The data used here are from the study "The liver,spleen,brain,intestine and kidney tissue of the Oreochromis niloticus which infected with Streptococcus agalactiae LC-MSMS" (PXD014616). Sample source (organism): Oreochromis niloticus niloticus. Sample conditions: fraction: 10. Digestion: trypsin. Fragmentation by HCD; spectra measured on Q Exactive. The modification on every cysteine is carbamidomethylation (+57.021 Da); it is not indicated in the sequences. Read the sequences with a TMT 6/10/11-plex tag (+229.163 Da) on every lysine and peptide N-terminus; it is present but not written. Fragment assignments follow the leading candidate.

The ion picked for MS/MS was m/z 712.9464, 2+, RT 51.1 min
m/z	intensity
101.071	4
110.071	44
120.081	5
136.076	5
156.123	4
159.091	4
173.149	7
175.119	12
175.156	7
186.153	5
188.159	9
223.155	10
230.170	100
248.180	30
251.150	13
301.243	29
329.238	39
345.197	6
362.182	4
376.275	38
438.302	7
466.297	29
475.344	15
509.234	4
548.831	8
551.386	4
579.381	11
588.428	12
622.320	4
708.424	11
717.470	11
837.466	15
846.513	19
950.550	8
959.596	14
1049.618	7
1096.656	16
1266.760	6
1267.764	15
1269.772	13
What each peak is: 376.275 -> y1 +K, 475.344 -> y2 +V, 588.428 -> y3 +L, 717.470 -> y4 +E, 846.513 -> y5 +E, 959.596 -> y6 +L, 1096.656 -> y7 +H, 548.831 -> y7++, 329.238 -> b1 +V, 466.297 -> b2 +H, 579.381 -> b3 +L, 708.424 -> b4 +E, 837.466 -> b5 +E, 950.550 -> b6 +L, 1049.618 -> b7 +V, 301.243 -> a1, 438.302 -> a2, 551.386 -> a3, 223.155 -> HL-CO internal, 251.150 -> HL internal, 509.234 -> HLEE internal, 110.071 -> imm. H, 230.170 -> intact tag
Call: VHLEELVK - firm, 99%
Mods: only the fixed ones; Chemical formula: C60[13C]8H115N13[15N]2O17; Theoretical neutral mass: 1423.8804 Da; Mass error: -1.5 ppm; Explained intensity: 77%; Backbone bonds with an ion: 7 of 7; Protein match: Xaa-Pro dipeptidase (PEPD, A0A669D3H1); Observed mass: 1423.878 Da; Order taken from the database: none